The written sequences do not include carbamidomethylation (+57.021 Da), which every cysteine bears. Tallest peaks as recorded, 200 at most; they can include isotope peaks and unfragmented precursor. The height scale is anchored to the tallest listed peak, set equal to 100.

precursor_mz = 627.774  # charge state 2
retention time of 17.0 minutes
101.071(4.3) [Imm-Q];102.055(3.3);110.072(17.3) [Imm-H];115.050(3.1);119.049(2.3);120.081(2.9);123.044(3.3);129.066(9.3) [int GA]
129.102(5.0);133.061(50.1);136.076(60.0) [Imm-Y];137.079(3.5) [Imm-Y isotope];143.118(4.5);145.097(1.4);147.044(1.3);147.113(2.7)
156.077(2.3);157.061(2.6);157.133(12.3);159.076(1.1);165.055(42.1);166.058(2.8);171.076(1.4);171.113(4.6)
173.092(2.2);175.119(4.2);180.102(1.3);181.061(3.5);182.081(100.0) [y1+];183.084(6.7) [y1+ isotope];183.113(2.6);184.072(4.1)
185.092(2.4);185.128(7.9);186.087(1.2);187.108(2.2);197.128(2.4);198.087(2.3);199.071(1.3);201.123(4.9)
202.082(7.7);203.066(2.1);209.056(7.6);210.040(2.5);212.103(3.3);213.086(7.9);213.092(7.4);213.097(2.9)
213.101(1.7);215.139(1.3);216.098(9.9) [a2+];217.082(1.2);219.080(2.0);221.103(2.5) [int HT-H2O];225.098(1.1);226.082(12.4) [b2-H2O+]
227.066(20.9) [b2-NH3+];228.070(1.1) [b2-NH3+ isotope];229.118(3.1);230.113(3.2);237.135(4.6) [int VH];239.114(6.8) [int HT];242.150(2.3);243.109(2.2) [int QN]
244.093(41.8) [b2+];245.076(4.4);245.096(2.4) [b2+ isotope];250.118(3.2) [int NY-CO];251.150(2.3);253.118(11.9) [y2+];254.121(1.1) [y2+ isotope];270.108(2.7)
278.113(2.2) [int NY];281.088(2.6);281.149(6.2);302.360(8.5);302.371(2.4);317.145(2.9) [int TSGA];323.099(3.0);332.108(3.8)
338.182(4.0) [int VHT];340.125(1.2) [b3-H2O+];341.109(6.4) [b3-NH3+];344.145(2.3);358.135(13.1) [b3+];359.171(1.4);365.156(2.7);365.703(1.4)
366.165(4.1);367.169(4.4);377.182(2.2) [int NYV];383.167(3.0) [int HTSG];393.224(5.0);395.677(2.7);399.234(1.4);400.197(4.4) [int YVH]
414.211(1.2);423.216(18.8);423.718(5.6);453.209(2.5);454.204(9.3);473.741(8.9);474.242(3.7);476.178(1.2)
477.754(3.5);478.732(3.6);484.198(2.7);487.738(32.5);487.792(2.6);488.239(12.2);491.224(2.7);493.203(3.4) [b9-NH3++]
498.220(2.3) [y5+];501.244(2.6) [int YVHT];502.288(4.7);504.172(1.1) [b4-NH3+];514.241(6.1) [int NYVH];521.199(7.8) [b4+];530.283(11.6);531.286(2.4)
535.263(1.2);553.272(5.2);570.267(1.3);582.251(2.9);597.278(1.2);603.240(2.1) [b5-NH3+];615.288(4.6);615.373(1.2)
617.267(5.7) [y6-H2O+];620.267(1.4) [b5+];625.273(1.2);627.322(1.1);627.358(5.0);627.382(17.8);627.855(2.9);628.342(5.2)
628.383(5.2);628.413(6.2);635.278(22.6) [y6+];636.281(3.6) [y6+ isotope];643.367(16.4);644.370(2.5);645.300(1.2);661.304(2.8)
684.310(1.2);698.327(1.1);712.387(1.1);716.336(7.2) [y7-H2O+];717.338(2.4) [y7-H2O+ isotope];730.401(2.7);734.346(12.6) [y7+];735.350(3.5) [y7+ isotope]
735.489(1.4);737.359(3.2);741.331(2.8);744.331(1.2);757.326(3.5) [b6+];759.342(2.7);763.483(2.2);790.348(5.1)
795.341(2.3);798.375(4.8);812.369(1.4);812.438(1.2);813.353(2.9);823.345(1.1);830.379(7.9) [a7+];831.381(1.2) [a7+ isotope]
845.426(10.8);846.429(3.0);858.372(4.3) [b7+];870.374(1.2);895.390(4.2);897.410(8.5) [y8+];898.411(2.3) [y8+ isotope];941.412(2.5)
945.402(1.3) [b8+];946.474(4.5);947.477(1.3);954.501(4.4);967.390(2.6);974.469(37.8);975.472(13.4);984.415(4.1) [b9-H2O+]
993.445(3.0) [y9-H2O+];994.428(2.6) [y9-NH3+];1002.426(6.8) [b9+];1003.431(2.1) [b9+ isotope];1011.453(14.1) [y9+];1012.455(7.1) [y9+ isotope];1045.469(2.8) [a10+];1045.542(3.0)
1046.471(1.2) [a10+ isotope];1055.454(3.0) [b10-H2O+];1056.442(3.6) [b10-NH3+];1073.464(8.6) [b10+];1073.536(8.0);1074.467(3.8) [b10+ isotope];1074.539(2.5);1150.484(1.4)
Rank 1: DQNYVHTSGAY - secure
Formula: C54H75N15O20
Explained intensity: 45%
Bond coverage: 9 of 10
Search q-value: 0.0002
Organism: Legionella pneumophila
Observed mass: 1253.533 Da
Order not fixed by the main ion series: D1-Q2

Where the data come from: The sample was sourced from Legionella pneumophila. Enzymatic digestion was performed using trypsin. Precursors were fragmented using HCD; instrument: Q Exactive.